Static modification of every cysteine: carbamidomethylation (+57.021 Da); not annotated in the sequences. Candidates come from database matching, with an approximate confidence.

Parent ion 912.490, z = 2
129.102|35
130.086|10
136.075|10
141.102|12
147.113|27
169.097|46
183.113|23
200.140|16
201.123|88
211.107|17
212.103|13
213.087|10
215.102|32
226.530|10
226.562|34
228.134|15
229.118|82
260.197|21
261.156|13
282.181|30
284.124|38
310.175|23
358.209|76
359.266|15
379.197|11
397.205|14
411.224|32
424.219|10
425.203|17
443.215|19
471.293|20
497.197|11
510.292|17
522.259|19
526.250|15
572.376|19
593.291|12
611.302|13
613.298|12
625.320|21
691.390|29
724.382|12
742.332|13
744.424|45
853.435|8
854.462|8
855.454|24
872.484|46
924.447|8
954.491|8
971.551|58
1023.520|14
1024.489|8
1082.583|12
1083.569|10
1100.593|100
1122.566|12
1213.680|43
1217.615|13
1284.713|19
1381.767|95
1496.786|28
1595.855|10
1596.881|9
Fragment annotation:
y1-H2O 129.102
y1-NH3 130.086
PA-CO internal 141.102
y1 147.113
PA internal 169.097
VQ-CO internal 200.140
a2 201.123
b2-H2O 211.107
DP internal 213.087
VD internal 215.102
VQ internal 228.134
b2 229.118
y2 260.197
PAI internal 282.181
DPA internal 284.124
b3-H2O 310.175
y3 359.266
DPAI internal 397.205
VVDP internal 411.224
b4-H2O 425.203
b4 443.215
PAIEV internal 510.292
b5-H2O 522.259
y5 572.376
b6-H2O 593.291
b6 611.302
y13^2 691.390
b7 724.382
y7 744.424
b8 853.435
y8-NH3 855.454
y8 872.484
y9 971.551
y10-H2O 1082.583
y10-NH3 1083.569
y10 1100.593
y11 1213.680
y12 1284.713
y13 1381.767
y14 1496.786
y15 1595.855
Peptide call: Q[Deamidated]VVDPAIEVQGDNVVIK [high]
Mods: deamidation on Q1
Elemental formula: C80H134N20O28
Matched intensity: 77%
Backbone bonds with an ion: 13 of 16
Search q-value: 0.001
Protein: ABC-type dipeptide transport system, periplasmic component (Ferpe_0761, H9UBI5)
Order not fixed by the main ion series: Q1-V2, G11-D12, N13-V14

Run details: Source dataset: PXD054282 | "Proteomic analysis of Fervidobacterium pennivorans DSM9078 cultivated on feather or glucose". Sample organism: Fervidobacterium pennivorans DSM 9078. The sample: strain: DSM 9078; genome: CP003260. The proteins underwent trypsin digestion. Measurements were performed with Orbitrap Exploris 480 as the instrument.